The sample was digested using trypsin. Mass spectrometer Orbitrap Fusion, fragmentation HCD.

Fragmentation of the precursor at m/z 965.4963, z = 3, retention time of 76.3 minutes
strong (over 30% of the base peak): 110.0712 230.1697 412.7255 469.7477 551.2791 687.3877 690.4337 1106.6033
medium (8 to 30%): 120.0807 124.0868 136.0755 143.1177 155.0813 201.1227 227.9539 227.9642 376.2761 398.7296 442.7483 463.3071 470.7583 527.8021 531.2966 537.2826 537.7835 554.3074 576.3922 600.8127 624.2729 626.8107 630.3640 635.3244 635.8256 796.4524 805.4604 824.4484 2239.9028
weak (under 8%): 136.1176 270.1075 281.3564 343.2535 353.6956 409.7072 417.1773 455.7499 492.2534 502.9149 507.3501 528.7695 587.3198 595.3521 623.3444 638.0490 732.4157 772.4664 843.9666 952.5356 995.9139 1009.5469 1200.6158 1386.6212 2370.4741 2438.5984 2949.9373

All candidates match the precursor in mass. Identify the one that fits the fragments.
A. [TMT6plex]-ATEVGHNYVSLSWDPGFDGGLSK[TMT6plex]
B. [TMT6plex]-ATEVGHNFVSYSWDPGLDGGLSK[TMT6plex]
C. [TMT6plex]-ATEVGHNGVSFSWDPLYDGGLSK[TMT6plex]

Pick A, [TMT6plex]-ATEVGHNYVSLSWDPGFDGGLSK[TMT6plex].

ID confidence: 99%
Peak identities: 110.0712 imm H, 120.0807 imm F, 136.0755 imm Y, 155.0813 internal PG, 201.1227 internal SL, 230.1697 intact tag, 270.1075 internal DPG, 376.2761 y(1), 412.7255 b(6)^2, 417.1773 internal DPGF, 463.3071 y(2), 469.7477 b(7)^2, 531.2966 b(3), 551.2791 b(8)^2, 576.3922 y(3), 600.8127 b(9)^2, 630.3640 b(4), 635.3244 b(10)-18^2, 635.8256 b(10)-18^2 isotope, 687.3877 b(5), 690.4337 y(5), 796.4524 a(6), 805.4604 y(6), 824.4484 b(6), 952.5356 y(7), 1009.5469 y(8), 1106.6033 y(9), 1200.6158 b(9)